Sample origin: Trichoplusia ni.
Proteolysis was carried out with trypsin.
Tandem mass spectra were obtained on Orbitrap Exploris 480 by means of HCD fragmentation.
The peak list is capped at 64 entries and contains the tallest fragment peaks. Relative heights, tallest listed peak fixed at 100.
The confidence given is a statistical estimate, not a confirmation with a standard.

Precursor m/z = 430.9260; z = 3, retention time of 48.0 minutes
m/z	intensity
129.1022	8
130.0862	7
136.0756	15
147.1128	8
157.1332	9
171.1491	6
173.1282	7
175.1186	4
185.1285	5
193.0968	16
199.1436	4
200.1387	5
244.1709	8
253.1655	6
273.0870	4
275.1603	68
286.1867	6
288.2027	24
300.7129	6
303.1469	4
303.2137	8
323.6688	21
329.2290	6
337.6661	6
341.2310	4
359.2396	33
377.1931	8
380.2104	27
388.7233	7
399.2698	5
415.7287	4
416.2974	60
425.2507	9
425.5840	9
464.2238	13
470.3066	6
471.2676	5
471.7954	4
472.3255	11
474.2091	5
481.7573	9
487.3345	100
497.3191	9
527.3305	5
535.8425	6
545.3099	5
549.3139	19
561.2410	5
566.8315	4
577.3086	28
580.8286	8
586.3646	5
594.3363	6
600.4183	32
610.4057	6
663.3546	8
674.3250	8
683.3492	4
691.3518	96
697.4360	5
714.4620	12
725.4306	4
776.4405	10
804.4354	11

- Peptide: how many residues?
  Residue count: 11.

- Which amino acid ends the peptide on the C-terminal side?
  Lysine [K].

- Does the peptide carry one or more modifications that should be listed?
  No.

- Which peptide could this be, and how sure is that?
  {"GYRSLNLALRK": "99%"}

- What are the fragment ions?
  129.1022 y1-H2O | 130.0862 y1-NH3 | 136.0756 immonium Y | 147.1128 y1 | 157.1332 internal LA-CO | 185.1285 internal LA | 193.0968 a2 | 200.1387 y3-NH3^2 | 244.1709 y4^2 | 286.1867 y2-NH3 | 300.7129 y5^2 | 303.2137 y2 | 337.6661 b6-NH3^2 | 341.2310 internal ALR | 377.1931 b3 | 399.2698 y3-NH3 | 416.2974 y3 | 425.2507 p-NH3^3 | 425.5840 p-NH3^3 iso1 | 464.2238 b4 | 470.3066 y4-NH3 | 471.2676 internal RSLN | 487.3345 y4 | 527.3305 y9-NH3^2 | 535.8425 y9^2 | 549.3139 a5 | 577.3086 b5 | 600.4183 y5 | 663.3546 a6 | 674.3250 b6-NH3 | 691.3518 b6 | 697.4360 y6-NH3 | 714.4620 y6 | 776.4405 a7 | 804.4354 b7